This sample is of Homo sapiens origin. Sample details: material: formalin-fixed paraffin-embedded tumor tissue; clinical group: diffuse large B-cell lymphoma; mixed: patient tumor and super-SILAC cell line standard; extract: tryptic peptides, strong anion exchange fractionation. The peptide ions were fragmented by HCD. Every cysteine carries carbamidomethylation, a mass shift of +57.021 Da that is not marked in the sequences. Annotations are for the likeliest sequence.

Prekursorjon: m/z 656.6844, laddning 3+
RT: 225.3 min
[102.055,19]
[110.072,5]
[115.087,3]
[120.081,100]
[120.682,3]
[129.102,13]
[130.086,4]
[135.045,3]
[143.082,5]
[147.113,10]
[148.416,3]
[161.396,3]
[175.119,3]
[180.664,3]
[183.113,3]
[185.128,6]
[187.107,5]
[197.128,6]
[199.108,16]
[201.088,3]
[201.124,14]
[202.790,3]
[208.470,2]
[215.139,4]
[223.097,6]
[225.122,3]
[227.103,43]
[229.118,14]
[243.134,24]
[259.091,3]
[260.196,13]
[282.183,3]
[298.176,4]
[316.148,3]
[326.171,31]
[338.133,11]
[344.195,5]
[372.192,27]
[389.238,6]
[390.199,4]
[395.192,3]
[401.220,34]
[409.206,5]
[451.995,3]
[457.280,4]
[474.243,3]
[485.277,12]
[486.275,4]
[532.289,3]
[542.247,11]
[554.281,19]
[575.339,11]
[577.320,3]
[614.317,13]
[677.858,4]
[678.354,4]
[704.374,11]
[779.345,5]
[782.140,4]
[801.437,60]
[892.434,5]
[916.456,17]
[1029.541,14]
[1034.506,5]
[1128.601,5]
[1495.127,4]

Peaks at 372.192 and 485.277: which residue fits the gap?
Gap: 113.085 | Match: leucine or isoleucine (L/I) | Residue mass: 113.084

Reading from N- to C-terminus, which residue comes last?
It is lysine (K).

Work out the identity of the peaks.
imm E (102.055), imm F (120.081), y1-18 (129.102), y1-17 (130.086), y1 (147.113), int(SV) (187.107), a2 (197.128), int(EP-28) (199.108), int(EV-28) (201.124), int(LE-28) (215.139), b2 (225.122), int(EP) (227.103), int(EV) (229.118), int(LE) (243.134), y2 (260.196), int(ESV) (316.148), int(PEV) (326.171), a3 (344.195), b3 (372.192), y3 (389.238), int(FLE) (390.199), y7(2+) (401.220), a4 (457.280), b4 (485.277), int(PESVE) (542.247), int(PEVLD) (554.281), y5 (575.339), b5 (614.317), y12(2+) (677.858), y12(2+)+i (678.354), y6 (704.374), y7 (801.437), y8 (916.456), y9 (1029.541), y10 (1128.601)

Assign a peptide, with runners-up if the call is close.
1. (pyro)-QLFLEPEVLDPESVELK - strong

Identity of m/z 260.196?
m/z 260.196 is labelled y2, which refers to the last 2 residues (LK), charge 1+.

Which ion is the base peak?
mz=120.081; ion=imm F; description=the immonium ion of phenylalanine

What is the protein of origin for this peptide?
Flap endonuclease 1 (FEN1, P39748), residues 281 to 297.